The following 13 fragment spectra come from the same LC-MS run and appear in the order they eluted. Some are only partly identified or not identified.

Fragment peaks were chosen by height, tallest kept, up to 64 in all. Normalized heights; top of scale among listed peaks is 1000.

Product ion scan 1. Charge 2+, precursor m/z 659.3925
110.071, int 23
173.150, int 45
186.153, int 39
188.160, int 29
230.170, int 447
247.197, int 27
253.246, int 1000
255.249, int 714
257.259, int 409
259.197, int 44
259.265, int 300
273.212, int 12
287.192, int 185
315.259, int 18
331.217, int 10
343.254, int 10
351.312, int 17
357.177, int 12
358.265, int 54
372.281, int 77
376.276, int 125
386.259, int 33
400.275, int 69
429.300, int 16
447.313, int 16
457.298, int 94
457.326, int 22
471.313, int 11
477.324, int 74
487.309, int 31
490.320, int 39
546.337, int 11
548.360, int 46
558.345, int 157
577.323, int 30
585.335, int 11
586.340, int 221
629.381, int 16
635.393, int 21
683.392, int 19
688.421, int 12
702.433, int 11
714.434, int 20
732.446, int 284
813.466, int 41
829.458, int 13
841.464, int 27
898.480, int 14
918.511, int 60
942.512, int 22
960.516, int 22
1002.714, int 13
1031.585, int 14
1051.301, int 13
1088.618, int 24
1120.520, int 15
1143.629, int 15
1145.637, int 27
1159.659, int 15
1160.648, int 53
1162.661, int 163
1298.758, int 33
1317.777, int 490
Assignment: [TMT6plex]-GLGEPSATK[TMT6plex]
Assignment confidence: confident
Molecular formula: C52[13C]8H102N12[15N]2O18; Taxon: Pisum sativum
Ions assigned: whole tag = 230.170, a1 = 259.197, b1 = 287.192, PSAT internal = 357.177, y1-H2O = 358.265, a2 = 372.281, y1 = 376.276, b2 = 400.275, a3 = 429.300, b3 = 457.298, y2 = 477.324, y3 = 548.360, a4 = 558.345, b4 = 586.340, y4 = 635.393, b5 = 683.392, y5-H2O = 714.434, y5 = 732.446, a7 = 813.466, b7 = 841.464, y7 = 918.511, b8 = 942.512, y8 = 1031.585, precursor = 1317.777

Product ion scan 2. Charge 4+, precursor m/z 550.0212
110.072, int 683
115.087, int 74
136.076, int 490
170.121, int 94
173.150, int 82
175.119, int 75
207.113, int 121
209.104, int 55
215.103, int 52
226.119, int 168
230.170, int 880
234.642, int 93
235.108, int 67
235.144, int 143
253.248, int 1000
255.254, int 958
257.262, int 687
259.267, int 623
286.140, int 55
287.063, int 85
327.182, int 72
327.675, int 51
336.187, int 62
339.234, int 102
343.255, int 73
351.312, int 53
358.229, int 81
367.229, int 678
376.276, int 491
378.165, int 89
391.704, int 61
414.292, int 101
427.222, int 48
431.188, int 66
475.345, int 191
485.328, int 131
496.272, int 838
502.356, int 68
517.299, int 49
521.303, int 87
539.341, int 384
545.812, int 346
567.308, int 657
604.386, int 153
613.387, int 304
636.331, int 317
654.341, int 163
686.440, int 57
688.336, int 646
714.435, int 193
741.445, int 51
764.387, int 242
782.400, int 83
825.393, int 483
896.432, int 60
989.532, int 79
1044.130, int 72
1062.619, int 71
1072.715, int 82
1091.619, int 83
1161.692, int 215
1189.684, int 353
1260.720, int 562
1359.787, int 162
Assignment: [+229.1629]-HEASQAYVDAAHC[+45.9877]YK[+229.1629]
Assignment confidence: fairly confident
Taxon: Pisum sativum
Ions assigned: immonium H = 110.072, immonium Y = 136.076, AY-CO internal = 207.113, AH internal = 209.104, VD internal = 215.103, whole tag = 230.170, AY internal = 235.108, VDA internal = 286.140, HC[+45.9877] internal = 287.063, b4++ = 327.675, a1 = 339.234, b1 = 367.229, y1 = 376.276, YVD internal = 378.165, b5++ = 391.704, b6++ = 427.222, b2 = 496.272, y2 = 539.341, b3 = 567.308, b4-H2O = 636.331, b4 = 654.341, y3 = 688.336, b5-H2O = 764.387, b5 = 782.400, y4 = 825.393, y5 = 896.432

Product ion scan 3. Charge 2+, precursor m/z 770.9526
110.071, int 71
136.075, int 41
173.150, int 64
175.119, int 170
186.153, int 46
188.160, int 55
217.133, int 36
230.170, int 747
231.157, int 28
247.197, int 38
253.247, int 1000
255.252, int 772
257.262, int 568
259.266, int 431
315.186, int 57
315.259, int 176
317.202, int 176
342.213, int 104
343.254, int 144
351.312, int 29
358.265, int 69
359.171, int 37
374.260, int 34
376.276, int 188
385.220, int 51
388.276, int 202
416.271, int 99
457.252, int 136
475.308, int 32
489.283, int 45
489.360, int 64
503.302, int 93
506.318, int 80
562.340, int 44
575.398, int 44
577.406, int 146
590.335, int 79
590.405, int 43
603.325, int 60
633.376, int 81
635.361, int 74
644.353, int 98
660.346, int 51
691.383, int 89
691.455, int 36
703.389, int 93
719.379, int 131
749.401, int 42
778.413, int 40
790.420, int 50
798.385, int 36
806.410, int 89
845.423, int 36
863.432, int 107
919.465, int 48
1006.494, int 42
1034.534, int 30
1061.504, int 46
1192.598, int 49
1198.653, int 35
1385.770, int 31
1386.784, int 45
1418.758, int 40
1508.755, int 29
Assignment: [TMT6plex]-IYENTTTIK[TMT6plex]
Assignment confidence: fairly confident
Molecular formula: C64[13C]8H119N13[15N]2O21
Ions assigned: immonium Y = 136.075, whole tag = 230.170, a1 = 315.259, b1 = 343.254, y1-H2O = 358.265, y1 = 376.276, y2 = 489.360, b2 = 506.318, y3 = 590.405, b3 = 635.361, y4 = 691.455, b4 = 749.401, b7-H2O = 1034.534, y8 = 1198.653

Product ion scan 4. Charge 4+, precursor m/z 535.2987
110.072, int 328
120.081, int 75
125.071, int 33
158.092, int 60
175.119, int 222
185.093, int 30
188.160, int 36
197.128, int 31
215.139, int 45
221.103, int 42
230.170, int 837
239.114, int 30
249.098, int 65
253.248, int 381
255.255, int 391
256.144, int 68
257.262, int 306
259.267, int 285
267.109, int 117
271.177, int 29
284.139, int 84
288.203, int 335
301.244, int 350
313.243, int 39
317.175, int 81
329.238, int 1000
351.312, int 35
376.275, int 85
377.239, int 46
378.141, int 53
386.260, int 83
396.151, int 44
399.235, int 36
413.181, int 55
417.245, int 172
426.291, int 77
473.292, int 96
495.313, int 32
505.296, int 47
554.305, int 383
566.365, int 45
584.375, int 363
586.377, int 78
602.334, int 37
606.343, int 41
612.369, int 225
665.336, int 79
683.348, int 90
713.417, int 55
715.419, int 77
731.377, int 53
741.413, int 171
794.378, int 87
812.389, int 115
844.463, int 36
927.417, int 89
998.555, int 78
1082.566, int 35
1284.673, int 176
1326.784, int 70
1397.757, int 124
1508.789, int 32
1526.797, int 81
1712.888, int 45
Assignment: [TMT6plex]-VPWEIK[TMT6plex]DEEHEIR
Assignment confidence: confident
Molecular formula: C91[13C]8H154N22[15N]2O28
Ions assigned: immonium H = 110.072, y1-NH3 = 158.092, y1 = 175.119, whole tag = 230.170, EH-CO internal = 239.114, EH-H2O internal = 249.098, PW-CO internal = 256.144, EH internal = 267.109, y2-NH3 = 271.177, PW internal = 284.139, y2 = 288.203, a1 = 301.244, b1 = 329.238, EEH-H2O internal = 378.141, EEH internal = 396.151, y3-H2O = 399.235, PWE internal = 413.181, y3 = 417.245, b2 = 426.291, K[TMT6plex]D internal = 473.292, y4 = 554.305, a3 = 584.375, IK[TMT6plex]D internal = 586.377, K[TMT6plex]DE internal = 602.334, b3 = 612.369, y5-H2O = 665.336, y5 = 683.348, a4 = 713.417, EIK[TMT6plex]D internal = 715.419, K[TMT6plex]DEE internal = 731.377, b4 = 741.413, y6-H2O = 794.378, y6 = 812.389, y7 = 927.417, PWEIK[TMT6plex]D internal = 998.555, y8 = 1284.673, b7 = 1326.784, y9 = 1397.757, y10-H2O = 1508.789, y10 = 1526.797, y11 = 1712.888

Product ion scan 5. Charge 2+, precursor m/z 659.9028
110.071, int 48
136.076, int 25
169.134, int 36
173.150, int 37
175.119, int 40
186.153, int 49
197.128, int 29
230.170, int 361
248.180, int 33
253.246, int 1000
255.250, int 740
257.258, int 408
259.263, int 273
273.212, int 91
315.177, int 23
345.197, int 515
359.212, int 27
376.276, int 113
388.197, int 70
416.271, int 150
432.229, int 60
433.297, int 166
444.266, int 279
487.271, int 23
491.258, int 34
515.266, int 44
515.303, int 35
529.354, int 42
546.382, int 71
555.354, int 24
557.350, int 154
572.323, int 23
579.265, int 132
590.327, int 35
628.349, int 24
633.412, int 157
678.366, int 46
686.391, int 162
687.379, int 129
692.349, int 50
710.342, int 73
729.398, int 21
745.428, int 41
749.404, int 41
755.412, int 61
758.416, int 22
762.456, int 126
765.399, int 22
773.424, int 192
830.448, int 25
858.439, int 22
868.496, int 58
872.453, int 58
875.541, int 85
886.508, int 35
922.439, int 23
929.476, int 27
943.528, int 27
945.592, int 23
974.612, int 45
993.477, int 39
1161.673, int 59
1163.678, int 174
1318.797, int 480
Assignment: [TMT6plex]-DVIESIGK[TMT6plex]
Assignment confidence: confident
Molecular formula: C53[13C]8H105N11[15N]2O18; Taxon: Pisum sativum
Ions assigned: whole tag = 230.170, b1 = 345.197, y1 = 376.276, a2 = 416.271, y2 = 433.297, b2 = 444.266, a3 = 529.354, y3 = 546.382, b3 = 557.350, y4 = 633.412, b4 = 686.391, y5-NH3 = 745.428, b5-H2O = 755.412, y5 = 762.456, b5 = 773.424, b6-H2O = 868.496, y6 = 875.541, b6 = 886.508, b7 = 943.528, y7 = 974.612, precursor = 1318.797
Likely also present: [TMT6plex]-DSM[Oxidation]ITEALNAPVSTQR (3+), giving y1 = 175.119, b2 = 432.229, y4 = 491.258, b3 = 579.265, y5 = 590.327, y6 = 687.379, b4 = 692.349, y7 = 758.416, y8 = 872.453, b6 = 922.439, b7 = 993.477

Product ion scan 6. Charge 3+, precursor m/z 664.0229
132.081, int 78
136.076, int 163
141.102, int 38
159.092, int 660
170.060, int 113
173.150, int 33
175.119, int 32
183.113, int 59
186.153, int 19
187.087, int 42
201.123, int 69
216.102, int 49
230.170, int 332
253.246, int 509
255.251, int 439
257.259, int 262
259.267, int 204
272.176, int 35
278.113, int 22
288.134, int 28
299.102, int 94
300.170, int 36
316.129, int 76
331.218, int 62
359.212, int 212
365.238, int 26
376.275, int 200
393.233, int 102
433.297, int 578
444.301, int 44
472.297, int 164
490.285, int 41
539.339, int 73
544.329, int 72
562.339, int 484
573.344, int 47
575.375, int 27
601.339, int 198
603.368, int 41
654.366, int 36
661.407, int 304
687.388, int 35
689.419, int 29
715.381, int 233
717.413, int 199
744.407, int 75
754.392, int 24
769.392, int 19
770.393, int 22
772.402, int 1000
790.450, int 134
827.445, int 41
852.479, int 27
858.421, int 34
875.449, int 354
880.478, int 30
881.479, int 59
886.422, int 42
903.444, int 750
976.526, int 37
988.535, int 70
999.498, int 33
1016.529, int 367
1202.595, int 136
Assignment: [TMT6plex]-YPINYIEVDDYK[TMT6plex]
Assignment confidence: fairly confident
Molecular formula: C88[13C]8H142N16[15N]2O27; Taxon: Pisum sativum
Ions assigned: immonium Y = 136.076, whole tag = 230.170, a1 = 365.238, y1 = 376.275, b1 = 393.233, b2 = 490.285, y2 = 539.339, a3 = 575.375, b3 = 603.368, y3 = 654.366, a4 = 689.419, b4 = 717.413, y4 = 769.392, a5 = 852.479, b5 = 880.478, b6-NH3 = 976.526

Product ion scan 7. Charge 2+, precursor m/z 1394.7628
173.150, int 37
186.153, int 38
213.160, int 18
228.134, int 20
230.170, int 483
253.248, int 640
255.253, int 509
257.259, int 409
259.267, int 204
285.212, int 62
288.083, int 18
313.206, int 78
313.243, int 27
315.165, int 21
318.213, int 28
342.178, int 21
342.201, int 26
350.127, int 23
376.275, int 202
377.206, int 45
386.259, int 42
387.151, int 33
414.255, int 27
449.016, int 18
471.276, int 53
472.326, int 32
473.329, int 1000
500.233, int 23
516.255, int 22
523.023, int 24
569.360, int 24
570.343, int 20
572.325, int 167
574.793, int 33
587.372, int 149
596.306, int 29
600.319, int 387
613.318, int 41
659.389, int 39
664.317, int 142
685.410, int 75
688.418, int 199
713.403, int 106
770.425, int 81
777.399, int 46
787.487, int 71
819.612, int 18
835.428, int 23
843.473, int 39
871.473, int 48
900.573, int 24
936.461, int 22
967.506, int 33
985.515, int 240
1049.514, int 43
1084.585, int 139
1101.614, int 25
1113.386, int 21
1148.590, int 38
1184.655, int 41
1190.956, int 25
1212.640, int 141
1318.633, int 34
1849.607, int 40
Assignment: [TMT6plex]-M[Oxidation]TGEIGTNVQIVGDDLLVTNPK[TMT6plex]
Assignment confidence: confident
Molecular formula: C115[13C]8H208N28[15N]2O40S; Taxon: Pisum sativum
Ions assigned: whole tag = 230.170, GDD internal = 288.083, TNV internal = 315.165, NVQ internal = 342.178, DLL internal = 342.201, y1 = 376.275, b1 = 377.206, VGDD internal = 387.151, b2-CH4SO = 414.255, b3-CH4SO = 471.276, y2 = 473.329, y3-H2O = 569.360, y3-NH3 = 570.343, y3 = 587.372, b4-CH4SO = 600.319, b4 = 664.317, y4 = 688.418, b5-CH4SO = 713.403, b6-CH4SO = 770.425, b5 = 777.399, y5 = 787.487, b7-CH4SO = 871.473, y6 = 900.573, b8-CH4SO = 985.515, b8 = 1049.514, b9-CH4SO = 1084.585, b9 = 1148.590, b10-CH4SO = 1212.640

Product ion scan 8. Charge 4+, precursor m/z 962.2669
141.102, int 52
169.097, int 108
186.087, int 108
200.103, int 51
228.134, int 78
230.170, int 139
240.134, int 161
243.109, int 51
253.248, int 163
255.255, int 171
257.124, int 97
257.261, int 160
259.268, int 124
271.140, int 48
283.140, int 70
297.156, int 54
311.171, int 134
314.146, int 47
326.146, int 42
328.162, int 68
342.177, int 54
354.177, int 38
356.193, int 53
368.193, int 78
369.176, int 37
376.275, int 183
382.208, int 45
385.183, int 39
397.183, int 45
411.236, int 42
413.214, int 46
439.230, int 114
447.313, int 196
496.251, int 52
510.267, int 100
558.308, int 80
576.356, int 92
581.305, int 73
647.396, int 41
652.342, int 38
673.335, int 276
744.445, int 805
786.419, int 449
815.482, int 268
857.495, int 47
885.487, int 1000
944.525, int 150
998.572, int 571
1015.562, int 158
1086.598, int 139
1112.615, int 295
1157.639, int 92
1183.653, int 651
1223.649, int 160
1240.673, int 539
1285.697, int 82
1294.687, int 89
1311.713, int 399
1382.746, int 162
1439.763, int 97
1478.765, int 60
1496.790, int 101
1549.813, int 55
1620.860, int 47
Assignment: [TMT6plex]-NVDDLVLNAGAAGGAAVVSAGGAAPAAAGAAAAEAPAEAK[TMT6plex]
Assignment confidence: confident
Molecular formula: C159[13C]8H275N45[15N]2O56; Taxon: Pisum sativum
Ions assigned: AP-CO internal = 141.102, AP internal = 169.097, NA internal = 186.087, AGA internal = 200.103, LN internal = 228.134, whole tag = 230.170, AAP internal = 240.134, NAG internal = 243.109, GAAG internal = 257.124, AGAA internal = 271.140, GAAP internal = 297.156, AAPA internal = 311.171, NAGA internal = 314.146, LNAG internal = 356.193, PAAAG internal = 368.193, AEAP internal = 369.176, y1 = 376.275, PAAAGA internal = 439.230, y2 = 447.313, b3 = 558.308, y3 = 576.356, y4 = 647.396, b4 = 673.335, y5 = 744.445, b5 = 786.419, y6 = 815.482, a6 = 857.495, b6 = 885.487, y7 = 944.525, b7 = 998.572, y8 = 1015.562, y9 = 1086.598, b8 = 1112.615, y10 = 1157.639, b9 = 1183.653, b10-NH3 = 1223.649, b10 = 1240.673, y12 = 1285.697, b11-NH3 = 1294.687, b11 = 1311.713, b12 = 1382.746, b13 = 1439.763, b14 = 1496.790, b15-H2O = 1549.813, b16-H2O = 1620.860

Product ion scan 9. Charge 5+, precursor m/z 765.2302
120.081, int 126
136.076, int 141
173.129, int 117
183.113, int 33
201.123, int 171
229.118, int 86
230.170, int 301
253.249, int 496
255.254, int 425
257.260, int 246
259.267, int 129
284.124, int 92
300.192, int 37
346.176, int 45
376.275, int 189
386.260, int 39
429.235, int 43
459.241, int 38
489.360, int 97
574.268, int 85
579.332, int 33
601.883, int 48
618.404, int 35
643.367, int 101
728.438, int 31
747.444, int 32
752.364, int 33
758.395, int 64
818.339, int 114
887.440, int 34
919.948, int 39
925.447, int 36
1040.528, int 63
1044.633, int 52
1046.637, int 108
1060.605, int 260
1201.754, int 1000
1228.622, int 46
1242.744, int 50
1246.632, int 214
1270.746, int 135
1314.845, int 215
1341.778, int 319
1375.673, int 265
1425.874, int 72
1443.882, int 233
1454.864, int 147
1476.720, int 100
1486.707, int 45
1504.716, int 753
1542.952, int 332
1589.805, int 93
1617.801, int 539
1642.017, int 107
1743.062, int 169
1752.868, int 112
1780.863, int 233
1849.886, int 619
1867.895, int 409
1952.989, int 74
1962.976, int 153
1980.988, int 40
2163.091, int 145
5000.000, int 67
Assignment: [TMT6plex]-NDDEDAK[TMT6plex]EELYSLVTVVEIPK[TMT6plex]EELK[TMT6plex]
Assignment confidence: confident
Molecular formula: C159[13C]16H285N33[15N]4O56
Ions assigned: immonium Y = 136.076, SL-CO internal = 173.129, SL-H2O internal = 183.113, SL internal = 201.123, VE internal = 229.118, whole tag = 230.170, SLV internal = 300.192, y1 = 376.275, TVVE internal = 429.235, b2 = 459.241, y2 = 489.360, b3 = 574.268, y3 = 618.404, y4 = 747.444, b5 = 818.339, b12-H2O++ = 925.447, b14++ = 1040.528, y6 = 1201.754, b7-H2O = 1228.622, b7 = 1246.632, y7 = 1314.845, b8 = 1375.673, y8-H2O = 1425.874, y8 = 1443.882, a9 = 1476.720, b9-H2O = 1486.707, b9 = 1504.716, y9 = 1542.952, a10 = 1589.805, b10 = 1617.801, y10 = 1642.017, y11 = 1743.062, a11 = 1752.868, b11 = 1780.863, b12-H2O = 1849.886, b12 = 1867.895, a13 = 1952.989, b13-H2O = 1962.976, b13 = 1980.988, b15-H2O = 2163.091

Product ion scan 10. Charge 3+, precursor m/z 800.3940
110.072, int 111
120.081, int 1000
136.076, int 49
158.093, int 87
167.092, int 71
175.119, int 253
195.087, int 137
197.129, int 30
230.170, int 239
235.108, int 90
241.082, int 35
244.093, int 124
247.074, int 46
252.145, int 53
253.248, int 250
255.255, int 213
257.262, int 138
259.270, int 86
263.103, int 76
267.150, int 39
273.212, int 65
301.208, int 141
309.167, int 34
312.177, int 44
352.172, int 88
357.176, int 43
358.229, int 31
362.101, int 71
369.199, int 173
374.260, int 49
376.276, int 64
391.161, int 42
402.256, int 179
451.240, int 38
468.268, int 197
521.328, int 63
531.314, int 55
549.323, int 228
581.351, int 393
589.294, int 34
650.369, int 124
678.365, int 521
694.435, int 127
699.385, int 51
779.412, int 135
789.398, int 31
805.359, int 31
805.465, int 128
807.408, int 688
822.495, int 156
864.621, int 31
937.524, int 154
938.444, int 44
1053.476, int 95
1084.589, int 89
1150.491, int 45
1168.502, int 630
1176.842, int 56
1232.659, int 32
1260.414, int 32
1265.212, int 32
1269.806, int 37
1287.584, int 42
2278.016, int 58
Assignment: [TMT6plex]-ATFEEMDDFFDQIIVGHR
Assignment confidence: confident
Molecular formula: C105[13C]4H160N25[15N]O33S; Taxon: Pisum sativum
Ions assigned: immonium H = 110.072, immonium F = 120.081, y1-NH3 = 158.093, GH-CO internal = 167.092, y1 = 175.119, GH internal = 195.087, whole tag = 230.170, DF-CO internal = 235.108, DQ internal = 244.093, MD internal = 247.074, DF internal = 263.103, a1 = 273.212, b1 = 301.208, y2 = 312.177, y3-NH3 = 352.172, DQI internal = 357.176, MDD internal = 362.101, y3 = 369.199, a2 = 374.260, FDQ internal = 391.161, b2 = 402.256, y4-NH3 = 451.240, y4 = 468.268, a3 = 521.328, b3-H2O = 531.314, b3 = 549.323, y5 = 581.351, a4 = 650.369, b4 = 678.365, y6 = 694.435, a5 = 779.412, b5-H2O = 789.398, y7-NH3 = 805.465, b5 = 807.408, y7 = 822.495, y8 = 937.524, b6 = 938.444, b7 = 1053.476, y9 = 1084.589, b8-H2O = 1150.491, b8 = 1168.502

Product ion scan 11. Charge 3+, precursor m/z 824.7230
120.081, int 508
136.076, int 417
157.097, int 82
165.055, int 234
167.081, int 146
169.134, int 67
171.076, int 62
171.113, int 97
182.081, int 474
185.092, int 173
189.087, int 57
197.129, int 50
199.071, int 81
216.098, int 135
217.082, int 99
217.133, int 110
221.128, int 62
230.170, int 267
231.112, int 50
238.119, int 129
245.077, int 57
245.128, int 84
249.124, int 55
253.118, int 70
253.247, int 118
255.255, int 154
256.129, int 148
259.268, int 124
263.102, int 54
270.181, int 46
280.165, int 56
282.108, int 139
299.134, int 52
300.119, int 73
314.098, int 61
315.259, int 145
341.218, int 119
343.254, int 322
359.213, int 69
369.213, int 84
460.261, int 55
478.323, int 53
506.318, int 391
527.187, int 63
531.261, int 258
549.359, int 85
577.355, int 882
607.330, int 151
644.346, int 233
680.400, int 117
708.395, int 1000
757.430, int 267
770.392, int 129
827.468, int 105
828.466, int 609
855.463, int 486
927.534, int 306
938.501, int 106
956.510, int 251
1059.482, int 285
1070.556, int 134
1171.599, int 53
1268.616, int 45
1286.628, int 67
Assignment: [TMT6plex]-ETFYSSDPVIGYTDYPFLE
Assignment confidence: leaning
Next best: [TMT6plex]-ETFYSSDPVLGYTDYPFLE (doubtful)
The sequence fits with Ile and with Leu.
Ions assigned, taking the likeliest candidate: immonium F = 120.081, immonium Y = 136.076, whole tag = 230.170, b1 = 359.213, b2 = 460.261, b3 = 607.330, b4 = 770.392, b7 = 1059.482

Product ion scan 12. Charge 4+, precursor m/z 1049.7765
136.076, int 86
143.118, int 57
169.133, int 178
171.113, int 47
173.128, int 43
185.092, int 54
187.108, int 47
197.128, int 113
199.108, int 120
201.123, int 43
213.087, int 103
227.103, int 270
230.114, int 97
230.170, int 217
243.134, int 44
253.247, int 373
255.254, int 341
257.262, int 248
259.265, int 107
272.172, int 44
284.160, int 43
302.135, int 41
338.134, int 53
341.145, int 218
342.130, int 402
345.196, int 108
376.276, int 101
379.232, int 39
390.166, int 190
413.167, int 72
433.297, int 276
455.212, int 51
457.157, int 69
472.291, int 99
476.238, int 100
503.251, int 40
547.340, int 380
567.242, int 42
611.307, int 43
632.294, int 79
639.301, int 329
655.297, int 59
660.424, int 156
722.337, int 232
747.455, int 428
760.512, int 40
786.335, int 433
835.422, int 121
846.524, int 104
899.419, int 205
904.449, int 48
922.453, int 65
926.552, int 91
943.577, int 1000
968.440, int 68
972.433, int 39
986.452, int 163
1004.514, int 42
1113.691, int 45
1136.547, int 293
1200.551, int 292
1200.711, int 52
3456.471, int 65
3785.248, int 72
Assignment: [TMT6plex]-DMYM[Oxidation]ISVDPEDAPDQPEYLEIGIESGLPVSLNGK[TMT6plex]
Assignment confidence: fairly confident
Molecular formula: C179[13C]8H293N39[15N]2O63S2
Ions assigned: immonium Y = 136.076, IG-CO internal = 143.118, PV-CO internal = 169.133, IG internal = 171.113, IS-CO internal = 173.128, DP-CO internal = 185.092, SV internal = 187.108, PV internal = 197.128, PE-CO internal = 199.108, IS internal = 201.123, DP internal = 213.087, PE internal = 227.103, whole tag = 230.170, LE internal = 243.134, PVS internal = 284.160, SVD internal = 302.135, PDQ internal = 341.145, DPE internal = 342.130, b1 = 345.196, y1 = 376.276, PEY internal = 390.166, PEDA internal = 413.167, y2 = 433.297, DPED internal = 457.157, y7++ = 472.291, b2 = 476.238, PEYL internal = 503.251, y3 = 547.340, PDQPE internal = 567.242, a3 = 611.307, PEYLE internal = 632.294, b3 = 639.301, y4 = 660.424, b4-CH4SO = 722.337, y5 = 747.455, b4 = 786.335, b5-CH4SO = 835.422, y6 = 846.524, b5 = 899.419, b6-CH4SO = 922.453, y7-NH3 = 926.552, y7 = 943.577, b6-H2O = 968.440, b6 = 986.452, y9 = 1113.691, b8-CH4SO = 1136.547, b8 = 1200.551, y10 = 1200.711

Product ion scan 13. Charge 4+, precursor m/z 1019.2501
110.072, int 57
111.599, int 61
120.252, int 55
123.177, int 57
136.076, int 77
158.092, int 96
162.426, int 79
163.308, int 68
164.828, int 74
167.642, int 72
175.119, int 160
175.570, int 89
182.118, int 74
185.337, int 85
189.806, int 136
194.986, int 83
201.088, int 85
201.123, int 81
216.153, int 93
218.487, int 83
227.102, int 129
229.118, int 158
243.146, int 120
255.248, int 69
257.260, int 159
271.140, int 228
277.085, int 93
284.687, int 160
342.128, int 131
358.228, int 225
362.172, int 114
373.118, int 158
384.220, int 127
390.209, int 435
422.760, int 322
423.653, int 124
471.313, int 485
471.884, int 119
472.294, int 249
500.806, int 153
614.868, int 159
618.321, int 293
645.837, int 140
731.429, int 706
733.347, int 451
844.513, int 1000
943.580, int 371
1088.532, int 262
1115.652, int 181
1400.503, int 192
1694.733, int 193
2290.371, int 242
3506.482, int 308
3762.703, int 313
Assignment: [TMT6plex]-QLPYLVGNIVEILEM[Oxidation]NPEDEAEEDGANIDLDSQR
Assignment confidence: fairly confident
Molecular formula: C171[13C]4H278N43[15N]O65S; Taxon: Pisum sativum
Ions assigned: immonium Y = 136.076, y1-NH3 = 158.092, y1 = 175.119, EA internal = 201.088, VE-CO internal = 201.123, PE internal = 227.102, VE internal = 229.118, VGN internal = 271.140, EM[Oxidation] internal = 277.085, PED internal = 342.128, b1 = 358.228, y3 = 390.209, b2 = 471.313, y5 = 618.321, b4 = 731.429, y6 = 733.347, b5 = 844.513, b6 = 943.580, y10 = 1088.532

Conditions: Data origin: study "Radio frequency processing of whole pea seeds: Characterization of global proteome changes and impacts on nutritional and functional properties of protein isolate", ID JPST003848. Source organism: Lathyrus oleraceus subsp. oleraceus. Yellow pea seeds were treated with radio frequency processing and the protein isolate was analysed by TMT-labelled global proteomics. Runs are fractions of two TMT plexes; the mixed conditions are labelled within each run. Recorded for this sample: material: seed protein isolate. Enzyme used for proteolysis: trypsin. The peptides were measured on Q Exactive.